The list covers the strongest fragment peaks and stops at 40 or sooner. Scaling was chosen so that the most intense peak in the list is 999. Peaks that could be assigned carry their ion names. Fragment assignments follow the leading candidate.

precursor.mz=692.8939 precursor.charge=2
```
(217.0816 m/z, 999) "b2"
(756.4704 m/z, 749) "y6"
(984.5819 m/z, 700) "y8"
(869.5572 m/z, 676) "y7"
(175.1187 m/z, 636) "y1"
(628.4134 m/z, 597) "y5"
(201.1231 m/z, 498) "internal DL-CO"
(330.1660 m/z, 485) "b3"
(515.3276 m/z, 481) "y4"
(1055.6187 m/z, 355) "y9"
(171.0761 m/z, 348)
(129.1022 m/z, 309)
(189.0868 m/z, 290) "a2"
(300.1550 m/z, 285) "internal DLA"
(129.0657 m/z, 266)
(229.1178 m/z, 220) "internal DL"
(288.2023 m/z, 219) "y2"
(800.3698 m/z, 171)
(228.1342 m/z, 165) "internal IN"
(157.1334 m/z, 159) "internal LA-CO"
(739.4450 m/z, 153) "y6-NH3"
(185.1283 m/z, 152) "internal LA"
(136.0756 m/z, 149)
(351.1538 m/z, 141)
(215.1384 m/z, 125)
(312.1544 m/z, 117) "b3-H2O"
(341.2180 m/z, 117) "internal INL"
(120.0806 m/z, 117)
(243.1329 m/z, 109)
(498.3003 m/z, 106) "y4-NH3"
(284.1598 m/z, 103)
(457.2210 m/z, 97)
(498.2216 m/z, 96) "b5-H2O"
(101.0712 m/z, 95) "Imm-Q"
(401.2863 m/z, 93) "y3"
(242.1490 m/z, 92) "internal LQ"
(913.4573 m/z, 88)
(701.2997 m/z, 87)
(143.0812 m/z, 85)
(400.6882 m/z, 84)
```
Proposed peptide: TDLADLQINLIR
Posterior probability: 99%
Could also be: none close
PTMs: none
Monoisotopic mass: 1383.7722 Da
Precursor error: +0.8 ppm
Bonds covered: 10 of 11
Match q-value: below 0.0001
Neutral mass: 1383.773 Da

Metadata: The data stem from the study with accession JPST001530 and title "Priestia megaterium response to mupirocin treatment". The origin of the sample is Priestia megaterium NBRC 15308 = ATCC 14581. Sample conditions: strain: NBRC 15308 (ATCC 14581). Digest: trypsin. The instrument used was Q Exactive.